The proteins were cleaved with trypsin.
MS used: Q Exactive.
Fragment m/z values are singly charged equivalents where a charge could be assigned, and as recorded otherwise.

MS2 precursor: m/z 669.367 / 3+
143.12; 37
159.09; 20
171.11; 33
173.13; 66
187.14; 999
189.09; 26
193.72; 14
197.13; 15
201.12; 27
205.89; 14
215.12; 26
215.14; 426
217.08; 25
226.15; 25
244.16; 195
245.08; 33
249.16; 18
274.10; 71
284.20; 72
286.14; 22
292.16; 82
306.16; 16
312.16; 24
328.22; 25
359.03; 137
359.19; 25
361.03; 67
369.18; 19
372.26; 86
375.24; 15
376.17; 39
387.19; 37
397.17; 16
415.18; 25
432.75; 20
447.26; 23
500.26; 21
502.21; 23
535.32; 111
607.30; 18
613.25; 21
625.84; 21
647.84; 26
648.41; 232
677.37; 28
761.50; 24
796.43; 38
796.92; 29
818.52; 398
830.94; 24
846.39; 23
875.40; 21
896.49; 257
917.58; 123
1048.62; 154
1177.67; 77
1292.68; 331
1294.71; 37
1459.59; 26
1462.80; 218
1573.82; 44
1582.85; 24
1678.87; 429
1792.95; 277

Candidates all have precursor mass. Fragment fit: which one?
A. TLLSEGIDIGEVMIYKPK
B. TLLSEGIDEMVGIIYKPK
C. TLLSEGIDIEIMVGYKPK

B
Matching the b and y ions to the spectrum gives 12 for A, 16 for B and 11 for C.

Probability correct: 99%
Annotation:
ion	m/z
GI-CO internal	143.12
GI internal	171.11
LS-CO internal	173.13
a2	187.14
SE-CO internal	189.09
b2-H2O	197.13
LS internal	201.12
b2	215.14
SE internal	217.08
y2-H2O	226.15
y2	244.16
DE internal	245.08
SEG internal	274.10
GII internal	284.20
GID internal	286.14
YK internal	292.16
b3	328.22
y3	372.26
LSEG internal	387.19
EGID internal	415.18
GIIY internal	447.26
y4	535.32
y5	648.41
y6	761.50
y14 2+	796.43
y7	818.52
y15-H2O 2+	830.94
y16 2+	896.49
y8	917.58
y9	1048.62
y10	1177.67
y11	1292.68
y13	1462.80
y14-H2O	1573.82
y15	1678.87